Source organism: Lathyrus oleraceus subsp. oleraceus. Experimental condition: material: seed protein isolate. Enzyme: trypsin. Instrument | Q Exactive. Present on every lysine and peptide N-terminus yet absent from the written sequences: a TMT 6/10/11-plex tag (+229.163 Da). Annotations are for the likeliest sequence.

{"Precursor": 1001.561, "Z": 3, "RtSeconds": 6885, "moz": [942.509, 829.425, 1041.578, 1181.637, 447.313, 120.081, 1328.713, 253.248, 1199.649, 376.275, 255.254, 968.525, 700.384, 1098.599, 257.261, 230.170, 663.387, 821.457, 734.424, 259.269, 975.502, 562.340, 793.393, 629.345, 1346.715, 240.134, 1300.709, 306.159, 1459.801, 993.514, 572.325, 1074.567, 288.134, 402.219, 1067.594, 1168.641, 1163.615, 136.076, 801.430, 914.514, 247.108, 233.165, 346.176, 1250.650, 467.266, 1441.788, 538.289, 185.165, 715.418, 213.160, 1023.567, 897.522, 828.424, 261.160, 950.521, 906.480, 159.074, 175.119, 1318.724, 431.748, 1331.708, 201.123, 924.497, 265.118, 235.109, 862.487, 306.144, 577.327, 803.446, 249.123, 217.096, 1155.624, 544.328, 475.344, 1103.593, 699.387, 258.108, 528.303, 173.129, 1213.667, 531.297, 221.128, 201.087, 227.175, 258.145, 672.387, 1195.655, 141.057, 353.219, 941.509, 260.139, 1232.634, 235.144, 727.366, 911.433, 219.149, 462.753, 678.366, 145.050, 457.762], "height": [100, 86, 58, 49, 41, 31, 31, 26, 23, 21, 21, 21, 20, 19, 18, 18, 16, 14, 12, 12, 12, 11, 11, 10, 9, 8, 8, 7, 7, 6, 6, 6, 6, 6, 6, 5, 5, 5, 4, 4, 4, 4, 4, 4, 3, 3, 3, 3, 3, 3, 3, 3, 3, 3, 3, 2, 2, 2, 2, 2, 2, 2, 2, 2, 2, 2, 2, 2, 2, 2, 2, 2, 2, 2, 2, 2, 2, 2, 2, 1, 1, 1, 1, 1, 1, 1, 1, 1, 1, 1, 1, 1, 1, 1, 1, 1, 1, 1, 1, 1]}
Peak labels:
120.081: imm. F
136.076: imm. Y
159.074: int(GT)
173.129: int(TV-CO)
185.165: int(IV-CO)
201.087: int(AE)
201.123: int(TV)
213.160: int(IV)
217.096: int(FS-H2O)
221.128: int(TF-CO)
227.175: int(IL)
230.170: tag ion
233.165: int(FI-CO)
235.109: int(FS)
240.134: int(VGT-H2O)
247.108: int(YT-H2O)
249.123: int(TF)
258.108: int(GAE)
258.145: int(VGT)
261.160: int(FI)
265.118: int(YT)
288.134: int(GTF-H2O)
306.144: int(GTF)
376.275: y_1
402.219: b_2
447.313: y_2
544.328: y_3-H2O
562.340: y_3
572.325: b_4
629.345: b_5
663.387: y_4
672.387: a_6
700.384: b_6
734.424: y_5
801.430: a_7
803.446: y_6-H2O
821.457: y_6
829.425: b_7
914.514: a_8
924.497: b_8-H2O
942.509: b_8
950.521: y_7-H2O
968.525: y_7
1023.567: b_9-H2O
1041.578: b_9
1067.594: y_8
1098.599: b_10
1168.641: y_9
1181.637: b_11-H2O
1199.649: b_11
1318.724: a_12
1328.713: b_12-H2O
1331.708: y_10
1346.715: b_12
1441.788: b_13-H2O
1459.801: b_13
Proposed peptide: GDGLGAEIVGTFILVYTVFSATDAK (very strong)
PTMs: only the fixed ones
Theoretical neutral mass: 3001.6418 Da
Explained intensity: 78%
Backbone bonds with an ion: 21 of 24
Protein match: Probable aquaporin PIP-type 7a (TRG-31, P25794)
Protein's organism: Pisum sativum
Precursor neutral mass: 3001.661 Da